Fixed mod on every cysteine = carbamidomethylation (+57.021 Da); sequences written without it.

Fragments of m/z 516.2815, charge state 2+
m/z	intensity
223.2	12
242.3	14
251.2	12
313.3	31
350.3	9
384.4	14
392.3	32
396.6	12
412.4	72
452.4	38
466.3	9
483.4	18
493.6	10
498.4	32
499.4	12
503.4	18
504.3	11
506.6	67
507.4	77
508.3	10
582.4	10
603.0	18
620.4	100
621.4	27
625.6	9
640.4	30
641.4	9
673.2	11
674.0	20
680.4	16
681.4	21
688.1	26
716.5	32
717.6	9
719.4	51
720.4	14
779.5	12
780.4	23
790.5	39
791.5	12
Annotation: y3 +NMK 392.3, y5 +VE 620.4, y6 +V 719.4, y7 +A 790.5, y8^2 +I 452.4, b3 +GAI 242.3, b4 +A 313.3, b5 +V 412.4, b7 +VE 640.4, a5 384.4, a6 483.4, prec-H2O^2 507.4, y5 M+1 621.4, b7 M+1 641.4, y6 M+1 720.4, y7 M+1 791.5
Leading candidate: GAIAVVENMK (prob. 99%)
PTMs: none; Elemental formula: C44H78N12O14S; Bonds covered: 5 of 9; Observed mass: 1030.548 Da

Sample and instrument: Sample species: Magallana gigas. Experimental condition: material: gill mitochondria; extract: phosphoprotein-enriched mitochondrial proteins. Digestion enzyme: trypsin. Expect fragment mass errors of up to 0.5 m/z.